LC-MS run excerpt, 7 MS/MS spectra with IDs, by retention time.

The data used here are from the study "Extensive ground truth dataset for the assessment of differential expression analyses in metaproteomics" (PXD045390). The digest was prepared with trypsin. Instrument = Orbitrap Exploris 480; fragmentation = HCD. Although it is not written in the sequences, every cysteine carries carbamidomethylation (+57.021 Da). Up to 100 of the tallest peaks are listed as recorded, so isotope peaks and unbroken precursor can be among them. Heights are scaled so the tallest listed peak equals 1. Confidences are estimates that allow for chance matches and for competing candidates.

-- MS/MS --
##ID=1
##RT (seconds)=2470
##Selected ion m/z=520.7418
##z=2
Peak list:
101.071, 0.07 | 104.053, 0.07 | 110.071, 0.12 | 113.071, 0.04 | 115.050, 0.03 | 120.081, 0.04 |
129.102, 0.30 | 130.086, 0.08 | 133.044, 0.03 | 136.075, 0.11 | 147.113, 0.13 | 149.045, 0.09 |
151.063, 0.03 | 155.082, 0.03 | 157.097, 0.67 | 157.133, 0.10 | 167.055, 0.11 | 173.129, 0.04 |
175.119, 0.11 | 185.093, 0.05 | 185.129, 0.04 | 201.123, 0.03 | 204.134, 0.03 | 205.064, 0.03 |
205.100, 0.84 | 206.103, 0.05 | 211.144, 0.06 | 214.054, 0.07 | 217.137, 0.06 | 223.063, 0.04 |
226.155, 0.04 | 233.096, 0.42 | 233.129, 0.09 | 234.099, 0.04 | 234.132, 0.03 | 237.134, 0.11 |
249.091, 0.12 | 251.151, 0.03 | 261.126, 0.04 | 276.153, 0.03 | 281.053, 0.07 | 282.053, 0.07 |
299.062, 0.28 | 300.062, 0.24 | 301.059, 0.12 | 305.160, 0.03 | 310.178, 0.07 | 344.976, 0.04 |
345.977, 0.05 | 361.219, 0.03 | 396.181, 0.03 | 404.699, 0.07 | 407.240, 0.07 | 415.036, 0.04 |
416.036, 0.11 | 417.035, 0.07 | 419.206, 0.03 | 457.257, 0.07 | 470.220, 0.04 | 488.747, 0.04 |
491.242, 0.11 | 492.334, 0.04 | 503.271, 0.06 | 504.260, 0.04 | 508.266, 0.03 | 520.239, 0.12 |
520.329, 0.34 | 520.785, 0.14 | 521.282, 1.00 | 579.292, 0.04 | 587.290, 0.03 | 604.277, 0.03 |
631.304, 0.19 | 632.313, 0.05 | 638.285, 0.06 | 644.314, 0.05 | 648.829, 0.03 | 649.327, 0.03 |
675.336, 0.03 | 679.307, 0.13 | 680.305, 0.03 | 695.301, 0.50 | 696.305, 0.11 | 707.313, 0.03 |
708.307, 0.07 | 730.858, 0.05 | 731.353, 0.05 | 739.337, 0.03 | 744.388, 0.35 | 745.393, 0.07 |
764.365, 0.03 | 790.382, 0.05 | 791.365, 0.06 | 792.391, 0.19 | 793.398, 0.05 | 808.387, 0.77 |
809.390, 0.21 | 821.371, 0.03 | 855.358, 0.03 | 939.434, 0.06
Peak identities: {"147.113": "y1 +K", "276.153": "y2 +E", "491.242": "y4 +SQ", "638.285": "y5 +M(+15.99)", "695.301": "y6 +G", "808.387": "y7 +L", "404.699": "y7 2+", "939.434": "y8 +M", "470.220": "y8 2+", "233.096": "b2 +TM", "129.102": "y1-H2O", "130.086": "y1-NH3", "631.304": "y6-CH4SO", "744.388": "y7-CH4SO", "790.382": "y7-H2O", "791.365": "y7-NH3", "396.181": "y7-NH3 2+", "205.100": "a2", "101.071": "imm. Q", "104.053": "imm. M", "206.103": "a2 13C", "234.099": "b2 13C", "632.313": "y6-CH4SO 13C", "696.305": "y6 13C", "745.393": "y7-CH4SO 13C", "809.390": "y7 13C"}
Possible sequences:
1. TMLGM(+15.99)SQEK: secure
Calculated mass: 1039.4678 Da
Error: +1.2 ppm
Residues the ladder does not order: S6-Q7

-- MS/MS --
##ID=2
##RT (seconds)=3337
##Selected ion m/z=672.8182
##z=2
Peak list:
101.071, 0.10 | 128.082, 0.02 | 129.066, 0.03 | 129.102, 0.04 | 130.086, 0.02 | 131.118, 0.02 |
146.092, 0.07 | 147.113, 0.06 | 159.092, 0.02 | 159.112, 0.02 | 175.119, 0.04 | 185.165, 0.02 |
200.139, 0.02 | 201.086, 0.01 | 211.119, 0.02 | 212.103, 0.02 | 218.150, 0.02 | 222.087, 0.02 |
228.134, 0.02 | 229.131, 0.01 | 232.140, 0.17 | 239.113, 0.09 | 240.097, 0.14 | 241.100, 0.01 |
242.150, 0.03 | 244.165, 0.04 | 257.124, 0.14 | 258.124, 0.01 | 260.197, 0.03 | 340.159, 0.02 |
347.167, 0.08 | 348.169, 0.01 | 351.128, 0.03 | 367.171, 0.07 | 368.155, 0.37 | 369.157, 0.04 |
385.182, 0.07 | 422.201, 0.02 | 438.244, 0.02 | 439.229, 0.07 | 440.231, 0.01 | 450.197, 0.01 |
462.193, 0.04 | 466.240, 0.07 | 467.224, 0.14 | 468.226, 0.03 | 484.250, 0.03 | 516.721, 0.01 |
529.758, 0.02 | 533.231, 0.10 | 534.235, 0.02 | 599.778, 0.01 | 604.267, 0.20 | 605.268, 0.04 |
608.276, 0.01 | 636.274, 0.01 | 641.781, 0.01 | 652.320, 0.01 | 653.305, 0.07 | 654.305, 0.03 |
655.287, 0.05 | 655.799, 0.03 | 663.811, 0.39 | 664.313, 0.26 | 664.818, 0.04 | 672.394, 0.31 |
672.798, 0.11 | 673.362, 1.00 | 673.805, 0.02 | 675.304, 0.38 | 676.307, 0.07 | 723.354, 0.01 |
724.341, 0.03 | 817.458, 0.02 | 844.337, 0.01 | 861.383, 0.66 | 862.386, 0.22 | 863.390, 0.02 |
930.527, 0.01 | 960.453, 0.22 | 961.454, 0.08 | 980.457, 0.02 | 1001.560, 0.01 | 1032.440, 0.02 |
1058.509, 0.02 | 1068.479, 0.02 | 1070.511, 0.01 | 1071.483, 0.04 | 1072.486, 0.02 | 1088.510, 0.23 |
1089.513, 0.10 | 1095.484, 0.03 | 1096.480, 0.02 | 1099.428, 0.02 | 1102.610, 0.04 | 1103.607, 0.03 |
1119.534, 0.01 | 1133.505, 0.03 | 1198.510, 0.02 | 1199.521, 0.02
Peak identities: {"175.119": "y1 +R", "232.140": "y2 +G", "347.167": "y3 +D", "462.193": "y4 +D", "533.231": "y5 +A", "604.267": "y6 +A", "675.304": "y7 +A", "861.383": "y8 +W", "960.453": "y9 +V", "1088.510": "y10 +Q", "257.124": "b2 +QQ", "385.182": "b3 +Q", "484.250": "b4 +V", "1071.483": "y10-NH3", "599.778": "y11-H2O 2+", "239.113": "b2-H2O", "240.097": "b2-NH3", "367.171": "b3-H2O", "368.155": "b3-NH3", "466.240": "b4-H2O", "467.224": "b4-NH3", "652.320": "b5-H2O", "653.305": "b5-NH3", "723.354": "b6-H2O", "724.341": "b6-NH3", "980.457": "b9-H2O", "1095.484": "b10-H2O", "101.071": "a1", "229.131": "a2", "663.811": "prec-H2O 2+", "200.139": "internal QV-CO", "228.134": "internal QV", "258.124": "internal WA", "159.092": "imm. W", "241.100": "b2-NH3 13C", "348.169": "y3 13C", "369.157": "b3-NH3 13C", "468.226": "b4-NH3 13C", "534.235": "y5 13C", "605.268": "y6 13C", "654.305": "b5-NH3 13C", "664.313": "prec-H2O 2+ 13C", "664.818": "prec-H2O 2+ 13C2", "676.307": "y7 13C", "862.386": "y8 13C", "863.390": "y8 13C2", "961.454": "y9 13C", "1072.486": "y10-NH3 13C", "1089.513": "y10 13C", "1096.480": "b10-H2O 13C"}
Possible sequences:
1. QQQVWAAADDGR: secure
Calculated mass: 1343.6218 Da
Error: +0.0 ppm
Residues the ladder does not order: none

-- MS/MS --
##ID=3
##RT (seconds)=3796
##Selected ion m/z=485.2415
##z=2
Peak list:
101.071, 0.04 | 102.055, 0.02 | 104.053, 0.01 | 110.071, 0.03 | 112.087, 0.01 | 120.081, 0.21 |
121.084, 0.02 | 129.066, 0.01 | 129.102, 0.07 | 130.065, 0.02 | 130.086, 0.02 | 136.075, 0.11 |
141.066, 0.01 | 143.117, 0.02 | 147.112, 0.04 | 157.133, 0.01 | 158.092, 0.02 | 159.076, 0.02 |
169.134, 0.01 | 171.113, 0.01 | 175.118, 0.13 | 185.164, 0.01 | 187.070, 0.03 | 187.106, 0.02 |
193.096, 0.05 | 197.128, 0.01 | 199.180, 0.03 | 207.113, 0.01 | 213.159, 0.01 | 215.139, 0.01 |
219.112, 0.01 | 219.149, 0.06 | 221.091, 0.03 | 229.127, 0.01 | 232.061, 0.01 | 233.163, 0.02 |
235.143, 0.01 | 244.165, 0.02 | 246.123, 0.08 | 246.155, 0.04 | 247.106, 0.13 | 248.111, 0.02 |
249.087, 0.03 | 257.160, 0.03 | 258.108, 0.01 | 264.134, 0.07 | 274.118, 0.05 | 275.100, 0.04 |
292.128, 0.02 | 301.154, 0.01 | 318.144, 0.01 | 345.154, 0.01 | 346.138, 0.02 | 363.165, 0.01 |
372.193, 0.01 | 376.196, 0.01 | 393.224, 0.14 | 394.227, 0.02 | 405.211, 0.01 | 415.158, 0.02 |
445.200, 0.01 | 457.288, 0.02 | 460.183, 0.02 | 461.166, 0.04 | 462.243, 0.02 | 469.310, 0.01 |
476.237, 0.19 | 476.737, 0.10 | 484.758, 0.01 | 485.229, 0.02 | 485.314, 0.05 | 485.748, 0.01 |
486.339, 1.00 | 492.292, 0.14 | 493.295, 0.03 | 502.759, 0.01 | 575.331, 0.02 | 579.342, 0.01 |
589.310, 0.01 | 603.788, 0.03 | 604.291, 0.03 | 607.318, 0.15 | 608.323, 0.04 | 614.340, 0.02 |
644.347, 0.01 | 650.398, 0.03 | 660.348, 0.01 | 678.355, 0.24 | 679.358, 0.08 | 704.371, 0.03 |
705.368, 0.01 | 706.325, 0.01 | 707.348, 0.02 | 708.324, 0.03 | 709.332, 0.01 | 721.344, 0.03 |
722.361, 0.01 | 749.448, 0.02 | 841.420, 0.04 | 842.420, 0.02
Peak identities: {"175.118": "y1 +R", "246.155": "y2 +A", "393.224": "y3 +F", "492.292": "y4 +V", "607.318": "y5 +D", "678.355": "y6 +A", "841.420": "y7 +Y", "292.128": "b2 +QY", "363.165": "b3 +A", "158.092": "y1-NH3", "229.127": "y2-NH3", "376.196": "y3-NH3", "589.310": "y5-H2O", "660.348": "y6-H2O", "274.118": "b2-H2O", "275.100": "b2-NH3", "345.154": "b3-H2O", "346.138": "b3-NH3", "460.183": "b4-H2O", "461.166": "b4-NH3", "101.071": "a1", "264.134": "a2", "476.237": "prec-H2O 2+", "159.076": "internal AD-CO", "187.070": "internal AD", "219.112": "internal FA", "112.087": "imm. R-NH3", "120.081": "imm. F", "136.075": "imm. Y", "121.084": "imm. F 13C", "394.227": "y3 13C", "476.737": "prec-H2O 2+ 13C", "493.295": "y4 13C", "608.323": "y5 13C", "679.358": "y6 13C", "842.420": "y7 13C"}
Possible sequences:
1. QYADVFAR: secure
Calculated mass: 968.4716 Da
Error: -3.2 ppm
Residues the ladder does not order: none

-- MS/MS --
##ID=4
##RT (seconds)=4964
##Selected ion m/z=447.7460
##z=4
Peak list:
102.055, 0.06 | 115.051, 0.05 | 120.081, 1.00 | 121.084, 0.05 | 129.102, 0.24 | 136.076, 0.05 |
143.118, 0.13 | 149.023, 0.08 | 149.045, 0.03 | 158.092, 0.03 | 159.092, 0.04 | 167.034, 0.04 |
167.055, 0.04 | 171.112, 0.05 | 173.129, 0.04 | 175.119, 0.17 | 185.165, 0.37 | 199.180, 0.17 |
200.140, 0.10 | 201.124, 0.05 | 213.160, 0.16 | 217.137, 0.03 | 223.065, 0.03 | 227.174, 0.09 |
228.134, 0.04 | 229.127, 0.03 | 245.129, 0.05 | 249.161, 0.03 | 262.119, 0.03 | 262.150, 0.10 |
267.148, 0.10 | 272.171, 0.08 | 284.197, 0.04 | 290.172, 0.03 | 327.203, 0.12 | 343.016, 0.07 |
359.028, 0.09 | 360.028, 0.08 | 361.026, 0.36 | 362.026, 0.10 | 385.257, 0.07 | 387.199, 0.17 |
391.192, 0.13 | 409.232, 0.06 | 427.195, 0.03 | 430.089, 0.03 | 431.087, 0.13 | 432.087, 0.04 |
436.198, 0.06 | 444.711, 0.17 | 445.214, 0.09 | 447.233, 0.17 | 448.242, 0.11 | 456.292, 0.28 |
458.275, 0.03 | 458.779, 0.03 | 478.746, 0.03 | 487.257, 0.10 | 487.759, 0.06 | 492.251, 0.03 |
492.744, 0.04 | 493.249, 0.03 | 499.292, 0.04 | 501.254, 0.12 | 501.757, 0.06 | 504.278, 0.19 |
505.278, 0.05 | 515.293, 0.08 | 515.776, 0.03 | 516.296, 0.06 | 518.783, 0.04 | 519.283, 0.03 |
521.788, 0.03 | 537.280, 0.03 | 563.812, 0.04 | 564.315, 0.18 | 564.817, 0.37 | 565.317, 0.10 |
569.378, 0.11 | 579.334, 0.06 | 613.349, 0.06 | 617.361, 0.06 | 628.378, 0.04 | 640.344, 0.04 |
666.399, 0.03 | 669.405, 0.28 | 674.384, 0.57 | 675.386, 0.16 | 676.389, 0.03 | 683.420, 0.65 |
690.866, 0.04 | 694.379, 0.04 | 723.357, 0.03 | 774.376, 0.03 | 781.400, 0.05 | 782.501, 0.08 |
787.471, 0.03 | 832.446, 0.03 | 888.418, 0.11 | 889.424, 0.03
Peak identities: {"175.119": "y1 +R", "262.150": "y2 +S", "391.192": "y3 +E", "504.278": "y4 +L", "617.361": "y5 +L", "674.384": "y6 +G", "787.471": "y7 +I", "229.127": "b4 2+", "774.376": "b7 +TSE", "888.418": "b8 +N", "444.711": "b8 2+", "501.254": "b9 2+ +L", "158.092": "y1-NH3", "245.129": "y2-NH3", "487.257": "y4-NH3", "499.292": "y9-NH3 2+", "563.812": "y10-NH3 2+", "436.198": "b8-NH3 2+", "492.251": "b9-H2O 2+", "492.744": "b9-NH3 2+", "284.197": "internal LIG", "102.055": "imm. E", "445.214": "b8 2+ 13C", "493.249": "b9-NH3 2+ 13C", "501.757": "b9 2+ 13C", "505.278": "y4 13C", "675.386": "y6 13C", "676.389": "y6 13C2", "889.424": "b8 13C"}
Possible sequences:
1. RKGDTSENLIGLLESR: secure
Calculated mass: 1786.9537 Da
Error: +0.7 ppm
Residues the ladder does not order: R1-D4, T5-E7

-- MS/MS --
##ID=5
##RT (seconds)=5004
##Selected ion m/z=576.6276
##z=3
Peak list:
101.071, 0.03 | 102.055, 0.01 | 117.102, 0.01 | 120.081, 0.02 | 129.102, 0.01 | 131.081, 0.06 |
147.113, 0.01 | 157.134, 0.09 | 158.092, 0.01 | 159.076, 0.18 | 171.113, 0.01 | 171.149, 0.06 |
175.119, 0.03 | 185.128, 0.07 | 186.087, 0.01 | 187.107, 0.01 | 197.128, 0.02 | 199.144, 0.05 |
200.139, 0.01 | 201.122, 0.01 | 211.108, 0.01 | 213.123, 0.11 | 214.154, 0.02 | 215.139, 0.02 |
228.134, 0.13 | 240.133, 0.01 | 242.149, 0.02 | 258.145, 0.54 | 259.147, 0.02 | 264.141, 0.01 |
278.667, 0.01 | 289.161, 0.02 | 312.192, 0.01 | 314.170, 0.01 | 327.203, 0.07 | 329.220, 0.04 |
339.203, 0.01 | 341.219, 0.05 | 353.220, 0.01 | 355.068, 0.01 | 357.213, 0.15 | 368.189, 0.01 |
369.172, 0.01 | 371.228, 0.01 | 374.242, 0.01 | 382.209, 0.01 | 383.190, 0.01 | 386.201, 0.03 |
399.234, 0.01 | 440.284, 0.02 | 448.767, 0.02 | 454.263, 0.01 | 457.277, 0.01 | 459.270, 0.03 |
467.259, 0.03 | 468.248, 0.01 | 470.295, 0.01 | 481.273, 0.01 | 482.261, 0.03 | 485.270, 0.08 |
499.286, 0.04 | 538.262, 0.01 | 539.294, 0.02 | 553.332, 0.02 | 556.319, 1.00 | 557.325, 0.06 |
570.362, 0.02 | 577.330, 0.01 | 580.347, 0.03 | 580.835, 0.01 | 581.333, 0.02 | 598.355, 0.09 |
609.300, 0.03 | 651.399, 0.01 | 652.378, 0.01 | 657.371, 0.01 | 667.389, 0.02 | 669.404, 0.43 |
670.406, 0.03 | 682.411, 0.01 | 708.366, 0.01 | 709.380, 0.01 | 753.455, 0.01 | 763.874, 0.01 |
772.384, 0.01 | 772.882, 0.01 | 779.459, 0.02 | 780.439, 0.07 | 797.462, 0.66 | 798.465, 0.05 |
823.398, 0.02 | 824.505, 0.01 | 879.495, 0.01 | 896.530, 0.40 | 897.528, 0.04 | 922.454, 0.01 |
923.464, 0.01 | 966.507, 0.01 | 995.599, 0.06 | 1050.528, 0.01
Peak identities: {"175.119": "y1 +R", "538.262": "y4 +SEF", "609.300": "y5 +A", "708.366": "y6 +V", "823.398": "y7 +D", "922.454": "y8 +V", "1050.528": "y9 +Q", "772.384": "y14 2+", "185.128": "b2 +AL", "314.170": "b3 +E", "158.092": "y1-NH3", "763.874": "y14-NH3 2+", "157.134": "a2", "101.071": "imm. Q", "102.055": "imm. E", "120.081": "imm. F", "772.882": "y14 2+ 13C", "923.464": "y8 13C"}
Possible sequences:
1. ALELGGHQVDVASEFR: probable
Calculated mass: 1726.8638 Da
Error: -1.7 ppm
Residues the ladder does not order: A1-L2, L4-H7, S13-F15
Probably mixed in: SAVVQLPGLNR [z=2] - b2 159.076, b3 258.145, y2 289.161, b4 357.213, y4 459.270, b5 485.270, y5 556.319, b6 598.355, y6 669.404, y7 797.462, y8 896.530, y9 995.599

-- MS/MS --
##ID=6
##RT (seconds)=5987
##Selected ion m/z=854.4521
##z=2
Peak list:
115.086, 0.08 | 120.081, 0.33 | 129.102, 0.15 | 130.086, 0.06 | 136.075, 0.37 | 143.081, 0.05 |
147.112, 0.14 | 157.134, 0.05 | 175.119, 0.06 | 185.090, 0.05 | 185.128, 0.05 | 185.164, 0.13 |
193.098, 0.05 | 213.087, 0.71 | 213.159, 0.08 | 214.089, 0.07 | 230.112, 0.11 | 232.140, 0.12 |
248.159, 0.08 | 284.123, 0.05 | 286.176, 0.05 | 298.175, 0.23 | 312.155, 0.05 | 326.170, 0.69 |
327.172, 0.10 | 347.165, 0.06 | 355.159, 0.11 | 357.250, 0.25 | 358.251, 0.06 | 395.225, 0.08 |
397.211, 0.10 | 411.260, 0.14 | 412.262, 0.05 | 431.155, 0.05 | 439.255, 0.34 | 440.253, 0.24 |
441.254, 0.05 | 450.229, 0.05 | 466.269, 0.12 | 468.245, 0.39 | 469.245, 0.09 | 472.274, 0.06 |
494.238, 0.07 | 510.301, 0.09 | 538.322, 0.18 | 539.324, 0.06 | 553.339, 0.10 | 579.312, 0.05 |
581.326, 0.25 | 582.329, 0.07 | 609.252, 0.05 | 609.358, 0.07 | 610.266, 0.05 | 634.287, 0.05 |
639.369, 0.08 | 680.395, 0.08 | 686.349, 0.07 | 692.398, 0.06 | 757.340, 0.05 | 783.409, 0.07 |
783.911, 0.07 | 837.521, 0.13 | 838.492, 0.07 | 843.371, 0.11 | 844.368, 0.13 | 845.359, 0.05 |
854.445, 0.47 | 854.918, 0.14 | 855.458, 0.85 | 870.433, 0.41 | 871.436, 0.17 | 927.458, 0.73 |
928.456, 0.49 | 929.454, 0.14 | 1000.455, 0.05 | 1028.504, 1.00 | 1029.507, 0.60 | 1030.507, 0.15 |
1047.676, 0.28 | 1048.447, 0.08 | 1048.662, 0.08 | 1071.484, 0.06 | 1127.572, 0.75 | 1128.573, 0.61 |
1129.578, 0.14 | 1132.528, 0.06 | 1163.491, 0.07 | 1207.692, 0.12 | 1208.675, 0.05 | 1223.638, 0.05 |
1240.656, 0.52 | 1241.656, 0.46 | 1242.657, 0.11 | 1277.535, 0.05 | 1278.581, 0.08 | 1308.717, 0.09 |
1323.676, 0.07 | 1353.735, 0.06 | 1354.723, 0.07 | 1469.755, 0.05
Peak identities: {"147.112": "y1 +K", "248.159": "y2 +T", "395.225": "y3 +F", "466.269": "y4 +A", "686.349": "y6 +GY", "870.433": "y8 +PS", "927.458": "y9 +G", "1028.504": "y10 +T", "1127.572": "y11 +V", "1240.656": "y12 +I", "1353.735": "y13 +I", "783.409": "y15 2+ +PD", "143.081": "b2 +AA", "355.159": "b4 +PD", "468.245": "b5 +I", "581.326": "b6 +I", "680.395": "b7 +V", "129.102": "y1-H2O", "130.086": "y1-NH3", "1223.638": "y12-NH3", "450.229": "b5-H2O", "115.086": "a2", "854.445": "prec 2+", "185.090": "internal PS", "185.164": "internal IV-CO", "213.087": "internal PD", "213.159": "internal IV", "284.123": "internal APD", "326.170": "internal PDI", "439.255": "internal PDII", "538.322": "internal PDIIV", "639.369": "internal PDIIVT", "120.081": "imm. F", "136.075": "imm. Y", "214.089": "internal PD 13C", "327.172": "internal PDI 13C", "469.245": "b5 13C", "539.324": "internal PDIIV 13C", "582.329": "b6 13C", "783.911": "y15 2+ 13C", "871.436": "y8 13C", "928.456": "y9 13C", "929.454": "y9 13C2", "1029.507": "y10 13C", "1030.507": "y10 13C2", "1128.573": "y11 13C", "1129.578": "y11 13C2", "1241.656": "y12 13C", "1242.657": "y12 13C2"}
Possible sequences:
1. AAPDIIVTGPSGYAFTK: secure
Calculated mass: 1706.8879 Da
Error: +1.0 ppm
Residues the ladder does not order: P3-D4, P10-S11, G12-Y13

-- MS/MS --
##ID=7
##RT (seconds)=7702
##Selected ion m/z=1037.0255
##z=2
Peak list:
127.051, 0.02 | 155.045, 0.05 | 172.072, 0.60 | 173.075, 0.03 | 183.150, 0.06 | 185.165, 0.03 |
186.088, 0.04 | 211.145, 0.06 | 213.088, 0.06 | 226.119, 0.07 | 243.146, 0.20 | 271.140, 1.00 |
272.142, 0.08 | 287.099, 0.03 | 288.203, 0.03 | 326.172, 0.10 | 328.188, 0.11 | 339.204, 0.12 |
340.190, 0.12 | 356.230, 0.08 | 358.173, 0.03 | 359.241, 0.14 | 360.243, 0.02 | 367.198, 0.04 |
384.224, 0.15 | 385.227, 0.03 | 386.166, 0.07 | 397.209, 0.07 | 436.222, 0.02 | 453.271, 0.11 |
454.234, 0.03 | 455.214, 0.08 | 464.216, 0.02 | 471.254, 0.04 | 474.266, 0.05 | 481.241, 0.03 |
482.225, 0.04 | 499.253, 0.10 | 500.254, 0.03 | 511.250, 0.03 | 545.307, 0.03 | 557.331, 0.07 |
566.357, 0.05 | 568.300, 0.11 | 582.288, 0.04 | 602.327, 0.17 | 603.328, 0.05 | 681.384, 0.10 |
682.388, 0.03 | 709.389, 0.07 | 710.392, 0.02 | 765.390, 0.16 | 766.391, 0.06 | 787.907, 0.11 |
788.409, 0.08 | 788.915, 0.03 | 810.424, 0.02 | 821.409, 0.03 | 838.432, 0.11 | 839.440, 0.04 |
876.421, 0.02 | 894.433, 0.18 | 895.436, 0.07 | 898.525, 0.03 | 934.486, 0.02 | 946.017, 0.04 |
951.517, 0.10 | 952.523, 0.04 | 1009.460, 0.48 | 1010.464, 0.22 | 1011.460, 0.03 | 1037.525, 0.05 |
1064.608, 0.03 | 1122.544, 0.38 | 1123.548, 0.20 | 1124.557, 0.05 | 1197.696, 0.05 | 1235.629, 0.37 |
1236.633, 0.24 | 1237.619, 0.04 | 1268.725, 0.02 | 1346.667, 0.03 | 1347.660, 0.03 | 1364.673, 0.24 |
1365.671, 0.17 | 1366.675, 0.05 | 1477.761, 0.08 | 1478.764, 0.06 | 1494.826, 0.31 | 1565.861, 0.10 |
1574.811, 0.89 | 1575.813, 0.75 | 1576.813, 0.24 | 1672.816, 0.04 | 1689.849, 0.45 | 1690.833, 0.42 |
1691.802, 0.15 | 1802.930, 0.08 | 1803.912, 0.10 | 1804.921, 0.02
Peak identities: {"288.203": "y2 +LR", "359.241": "y3 +A", "474.266": "y4 +D", "545.307": "y5 +A", "602.327": "y6 +G", "765.390": "y7 +Y", "894.433": "y8 +E", "1009.460": "y9 +D", "1122.544": "y10 +I", "1235.629": "y11 +L", "1364.673": "y12 +E", "1477.761": "y13 +L", "1574.811": "y14 +P", "787.907": "y14 2+", "1689.849": "y15 +D", "1802.930": "y16 +I", "172.072": "b2 +GN", "271.140": "b3 +V", "384.224": "b4 +I", "499.253": "b5 +D", "709.389": "b7 +PL", "838.432": "b8 +E", "951.517": "b9 +L", "1064.608": "b10 +I", "876.421": "y8-H2O", "1346.667": "y12-H2O", "1672.816": "y15-NH3", "155.045": "b2-NH3", "367.198": "b4-NH3", "481.241": "b5-H2O", "482.225": "b5-NH3", "821.409": "b8-NH3", "934.486": "b9-NH3", "243.146": "a3", "356.230": "a4", "471.254": "a5", "183.150": "internal PL-CO", "211.145": "internal PL", "213.088": "internal DP", "326.172": "internal IDP", "328.188": "internal VID", "340.190": "internal PLE", "453.271": "internal PLEL", "455.214": "internal DPLE", "566.357": "internal PLELI", "681.384": "internal PLELID", "173.075": "b2 13C", "272.142": "b3 13C", "360.243": "y3 13C", "385.227": "b4 13C", "500.254": "b5 13C", "603.328": "y6 13C", "682.388": "internal PLELID 13C", "710.392": "b7 13C", "766.391": "y7 13C", "788.409": "y14 2+ 13C", "788.915": "y14 2+ 13C2", "839.440": "b8 13C", "895.436": "y8 13C", "952.523": "b9 13C", "1010.464": "y9 13C", "1011.460": "y9 13C2", "1123.548": "y10 13C", "1124.557": "y10 13C2", "1236.633": "y11 13C", "1347.660": "y12-H2O 13C", "1365.671": "y12 13C", "1366.675": "y12 13C2", "1478.764": "y13 13C", "1575.813": "y14 13C", "1576.813": "y14 13C2"}
Possible sequences:
1. GNVIDPLELIDEYGADALR: secure
Calculated mass: 2072.0426 Da
Error: -3.0 ppm
Residues the ladder does not order: G1-N2, L18-R19